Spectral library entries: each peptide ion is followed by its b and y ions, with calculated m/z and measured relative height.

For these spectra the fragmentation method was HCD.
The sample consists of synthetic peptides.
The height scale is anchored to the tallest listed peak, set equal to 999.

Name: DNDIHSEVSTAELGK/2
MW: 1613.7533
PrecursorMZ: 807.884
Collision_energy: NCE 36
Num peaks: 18
147.113 440 y1
204.134 789 y2
230.077 410 b2
317.218 350 y3
345.104 999 b3
446.261 130 y4
579.293 260 y11^2+
595.247 340 b5
618.346 130 y6
682.279 140 b6
705.378 140 y7
804.446 170 y8
811.322 340 b7
910.390 310 b8
933.489 230 y9
1020.521 410 y10
1157.580 190 y11
1298.550 170 b12

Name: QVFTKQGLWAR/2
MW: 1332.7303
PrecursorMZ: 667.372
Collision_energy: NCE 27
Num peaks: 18
175.119 192 y1
228.134 500 b2
246.156 115 y2
375.203 192 b3
429.751 154 y7^2+
432.235 230 y3
476.250 77 b4
480.275 154 y8^2+
545.319 77 y4
553.809 884 y9^2+
602.341 692 y5
603.343 423 y10^2+
604.345 77 b5
730.399 960 y6
732.404 77 b6
858.494 461 y7
959.542 577 y8
1106.611 999 y9

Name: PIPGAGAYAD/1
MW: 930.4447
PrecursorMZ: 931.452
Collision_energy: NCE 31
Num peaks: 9
211.144 70 b2
365.218 20 b4
368.145 30 y3
436.255 30 b5
564.314 50 b7
721.315 999 y8
727.377 30 b8
798.414 20 b9
834.399 20 y9